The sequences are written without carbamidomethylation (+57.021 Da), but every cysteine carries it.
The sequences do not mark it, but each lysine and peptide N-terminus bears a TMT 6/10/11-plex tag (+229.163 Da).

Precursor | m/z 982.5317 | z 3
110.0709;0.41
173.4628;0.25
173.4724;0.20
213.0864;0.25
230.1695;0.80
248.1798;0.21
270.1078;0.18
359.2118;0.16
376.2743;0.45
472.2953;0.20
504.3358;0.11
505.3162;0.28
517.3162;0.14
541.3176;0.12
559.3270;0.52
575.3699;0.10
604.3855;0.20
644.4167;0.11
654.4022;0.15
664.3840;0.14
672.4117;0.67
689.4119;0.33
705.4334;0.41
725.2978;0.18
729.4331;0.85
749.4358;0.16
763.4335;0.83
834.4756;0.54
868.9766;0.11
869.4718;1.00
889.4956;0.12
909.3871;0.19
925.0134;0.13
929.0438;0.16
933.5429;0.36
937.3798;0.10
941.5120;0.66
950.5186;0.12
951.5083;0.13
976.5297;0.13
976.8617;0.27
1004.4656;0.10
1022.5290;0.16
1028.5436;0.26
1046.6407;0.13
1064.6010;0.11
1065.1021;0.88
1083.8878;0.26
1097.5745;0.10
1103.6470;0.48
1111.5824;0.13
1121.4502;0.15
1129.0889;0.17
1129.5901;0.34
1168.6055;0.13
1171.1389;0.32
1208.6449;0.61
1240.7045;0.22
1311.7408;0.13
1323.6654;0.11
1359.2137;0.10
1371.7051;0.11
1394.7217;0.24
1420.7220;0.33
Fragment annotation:
* 230.1695 = whole tag
* 270.1078 = internal PN[+0.9840]G
* 376.2743 = y_1+
* 504.3358 = y_2+
* 517.3162 = b_3+
* 575.3699 = y_3+
* 664.3840 = b_4+
* 689.4119 = y_4+
* 763.4335 = b_11++
* 869.4718 = b_13++
* 889.4956 = y_12++
* 925.0134 = y_13++
* 951.5083 = y_6+
* 976.5297 = precursor-H2O+++
* 976.8617 = precursor-NH3+++
* 1064.6010 = y_7+
* 1097.5745 = b_9+
* 1129.0889 = b_18++
* 1129.5901 = b_18++ isotope
* 1168.6055 = b_10+
* 1208.6449 = y_9+
* 1323.6654 = y_10+
* 1420.7220 = y_11+
Likeliest peptide: SSLFSSSTAAKPN[+0.9840]GSIFDNAQK
P(correct): 0.99
Molecular formula: C121[13C]12H212N29[15N]3O42; Calculated mass: 2944.5751 Da; Error: -0.6 ppm; Intensity explained: 37%; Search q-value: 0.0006; Protein's organism: Chaetomium thermophilum; Measured neutral mass: 2944.573 Da

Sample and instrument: Sample: Thermochaetoides thermophila. The study asks how the thermophilic fungus Chaetomium thermophilum adapts to high temperature. Mycelia grown for 3 days at the minimum, optimum and maximum growth temperatures (30, 50 and 55 °C) were compared by TMT-labelled quantitative proteomics and HILIC-enriched N-glycoproteomics. Experimental condition: strain: CGMCC 3.17990; material: mycelium; medium: CCM medium; time: 3 days growth; temperature: 30, 50 and 55 °C mixed in one TMT set; fraction: 14. The enzyme used for digestion was trypsin. Which instrument and fragmentation? Q Exactive Plus and HCD.